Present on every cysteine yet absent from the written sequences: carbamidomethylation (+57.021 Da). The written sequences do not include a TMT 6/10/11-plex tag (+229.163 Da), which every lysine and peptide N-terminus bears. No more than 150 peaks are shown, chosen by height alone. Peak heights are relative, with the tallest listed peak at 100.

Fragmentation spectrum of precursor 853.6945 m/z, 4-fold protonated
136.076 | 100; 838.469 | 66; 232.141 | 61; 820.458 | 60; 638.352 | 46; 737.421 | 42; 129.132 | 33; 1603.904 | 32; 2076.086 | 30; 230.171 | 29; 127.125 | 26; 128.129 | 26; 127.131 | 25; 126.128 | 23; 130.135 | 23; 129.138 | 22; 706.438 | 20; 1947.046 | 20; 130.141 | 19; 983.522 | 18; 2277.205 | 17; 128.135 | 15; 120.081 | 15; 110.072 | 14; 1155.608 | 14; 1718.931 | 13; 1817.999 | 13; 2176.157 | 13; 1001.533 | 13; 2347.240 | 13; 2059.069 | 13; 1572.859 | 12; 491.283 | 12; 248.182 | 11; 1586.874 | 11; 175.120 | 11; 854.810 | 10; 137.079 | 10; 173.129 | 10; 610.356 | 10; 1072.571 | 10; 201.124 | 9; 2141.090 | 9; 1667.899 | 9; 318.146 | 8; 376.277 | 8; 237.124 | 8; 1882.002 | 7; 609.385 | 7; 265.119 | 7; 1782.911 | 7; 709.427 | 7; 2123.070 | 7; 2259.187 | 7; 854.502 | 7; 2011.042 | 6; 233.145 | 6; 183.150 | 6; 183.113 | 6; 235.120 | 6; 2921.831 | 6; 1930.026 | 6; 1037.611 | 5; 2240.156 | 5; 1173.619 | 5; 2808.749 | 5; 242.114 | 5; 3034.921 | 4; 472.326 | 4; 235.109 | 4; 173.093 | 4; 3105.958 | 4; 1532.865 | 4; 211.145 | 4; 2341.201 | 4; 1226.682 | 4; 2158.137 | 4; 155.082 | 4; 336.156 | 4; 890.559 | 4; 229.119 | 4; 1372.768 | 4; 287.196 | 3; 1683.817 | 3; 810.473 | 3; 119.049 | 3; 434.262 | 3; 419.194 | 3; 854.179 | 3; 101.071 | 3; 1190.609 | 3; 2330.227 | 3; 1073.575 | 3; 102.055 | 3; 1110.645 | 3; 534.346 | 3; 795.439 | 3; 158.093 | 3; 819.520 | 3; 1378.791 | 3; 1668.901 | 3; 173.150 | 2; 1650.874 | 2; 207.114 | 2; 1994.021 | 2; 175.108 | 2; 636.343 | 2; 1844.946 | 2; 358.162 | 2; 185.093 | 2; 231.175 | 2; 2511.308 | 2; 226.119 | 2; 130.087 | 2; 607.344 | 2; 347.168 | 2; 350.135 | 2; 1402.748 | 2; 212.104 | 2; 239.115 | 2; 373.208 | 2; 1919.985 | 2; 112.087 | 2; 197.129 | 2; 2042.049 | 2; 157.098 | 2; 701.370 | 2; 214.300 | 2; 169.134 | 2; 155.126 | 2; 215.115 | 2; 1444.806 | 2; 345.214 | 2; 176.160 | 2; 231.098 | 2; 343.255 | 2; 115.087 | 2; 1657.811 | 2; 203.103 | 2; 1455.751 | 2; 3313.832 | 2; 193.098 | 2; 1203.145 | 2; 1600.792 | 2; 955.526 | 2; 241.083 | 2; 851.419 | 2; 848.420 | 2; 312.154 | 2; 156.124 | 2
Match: GFGFVTYATVEEVDAAM(+15.99)NARPHKVDGR [99%]
Modifications: oxidation on M17
Cleavages seen: 17 of 26
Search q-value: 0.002
Order not fixed by the main ion series: V10-E11, V13-D14, A15-M17, N18-R20, P21-V24
Fragment assignments:
mz,ion
175.120,y1 +R
232.141,y2 +G
347.168,y3 +D
1037.611,y7
1378.791,y10 +NAR
1667.899,y13 +AAM(+15.99)
1882.002,y15 +VD
2011.042,y16 +E
287.196,b1 +G
434.262,b2 +F
491.283,b3 +G
638.352,b4 +F
737.421,b5 +V
838.469,b6 +T
1001.533,b7 +Y
1072.571,b8 +A
1173.619,b9 +T
158.093,y1-17
215.115,y2-17
1532.865,y12-64
1603.904,y13-64
1650.874,y13-17
1718.931,y14-64
1817.999,y15-64
1947.046,y16-64
1994.021,y16-17
2076.086,y17-64
2123.070,y17-17
2347.240,y20-64
820.458,b6-18
983.522,b7-18
1155.608,b9-18
610.356,a4
709.427,a5
810.473,a6
155.082,int AT-18
173.093,int AT
173.129,int VT-28
183.113,int VT-18
201.124,int VT
207.114,int YA-28
229.119,int VE
235.109,int YA
235.120,int PH
237.124,int TY-28
265.119,int TY
318.146,int TYA-18
336.156,int TYA
358.162,int VEE
102.055,E immonium
110.072,H immonium
112.087,R-17 immonium
120.081,F immonium
136.076,Y immonium
230.171,cleaved tag
126.128,tag reporter
127.125,tag reporter
127.131,tag reporter
128.129,tag reporter
128.135,tag reporter
129.132,tag reporter
129.138,tag reporter
130.135,tag reporter
130.141,tag reporter
137.079,Y immonium M+1
231.175,cleaved tag M+1
233.145,y2 M+1
1073.575,b8 M+1
1668.901,y13 M+1

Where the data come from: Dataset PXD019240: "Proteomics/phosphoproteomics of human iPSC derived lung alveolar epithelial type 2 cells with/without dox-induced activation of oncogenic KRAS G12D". The origin of the sample is Homo sapiens. Sample conditions: strain: iPSC line with NKX2-1 GFP and SFTPC tdTomato reporters; material: iPSC-derived alveolar epithelial type 2 cells; genotype: doxycycline-inducible KRAS G12D in AAVS1; extract: whole proteome; tmt mix: doxycycline vs vehicle. Proteins were proteolysed with trypsin. Instrument of acquisition: Q Exactive HF-X. Multiply charged fragments may be listed at their singly charged m/z, since the data were charge-deconvoluted.